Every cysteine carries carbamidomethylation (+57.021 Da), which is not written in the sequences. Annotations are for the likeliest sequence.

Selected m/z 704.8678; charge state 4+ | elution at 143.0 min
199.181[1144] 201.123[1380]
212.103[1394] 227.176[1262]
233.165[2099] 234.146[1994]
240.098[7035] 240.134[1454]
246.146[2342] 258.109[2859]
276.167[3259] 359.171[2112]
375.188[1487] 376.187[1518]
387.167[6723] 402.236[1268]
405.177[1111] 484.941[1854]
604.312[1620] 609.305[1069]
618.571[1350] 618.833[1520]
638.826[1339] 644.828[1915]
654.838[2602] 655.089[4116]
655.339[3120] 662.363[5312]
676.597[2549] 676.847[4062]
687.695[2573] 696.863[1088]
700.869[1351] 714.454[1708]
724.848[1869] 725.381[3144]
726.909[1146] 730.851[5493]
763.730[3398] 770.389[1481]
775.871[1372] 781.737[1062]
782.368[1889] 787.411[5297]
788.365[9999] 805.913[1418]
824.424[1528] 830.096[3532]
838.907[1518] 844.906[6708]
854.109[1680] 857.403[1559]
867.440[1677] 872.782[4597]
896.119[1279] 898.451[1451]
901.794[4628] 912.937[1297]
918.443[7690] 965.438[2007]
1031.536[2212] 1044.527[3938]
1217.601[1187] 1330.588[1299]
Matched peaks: y2 (276.167) | y12++ (726.909) | y12+++ (484.941) | y16+++ (604.312) | y18+++ (687.695) | y19+++ (725.381) | y20+++ (763.730) | y21+++ (787.411) | y22+++ (830.096) | y24+++ (872.782) | y24++++ (654.838) | y25+++ (901.794) | y25++++ (676.597) | b2 (201.123) | b3-H2O (240.134) | y24++++ iso1 (655.089) | y24++++ iso2 (655.339) | y25++++ iso1 (676.847)
ID: LSGAQADLHIGEGDSIRFGRFALETR (90%)
PTMs: none | Mass error: +2.0 ppm | Bond coverage: 10 of 25 | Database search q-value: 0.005 | Protein: Persulfide dioxygenase ETHE1, mitochondrial (Ethe1, Q9DCM0) | Observed mass: 2815.442 Da | Residues whose order the peaks leave open: G3-A4, H9-I10, G11-D14, S15-E24, T25-R26

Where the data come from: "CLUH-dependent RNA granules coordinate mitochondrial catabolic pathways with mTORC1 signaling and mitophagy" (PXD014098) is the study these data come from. The sample was taken from Mus musculus. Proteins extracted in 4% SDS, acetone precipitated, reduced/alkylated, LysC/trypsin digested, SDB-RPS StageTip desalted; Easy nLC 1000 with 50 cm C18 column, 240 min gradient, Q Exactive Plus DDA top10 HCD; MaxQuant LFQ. Sample details: material: primary hepatocytes; genotype: liver-specific Cluh knockout. The sample was digested using trypsin. The spectra were recorded with HCD fragmentation.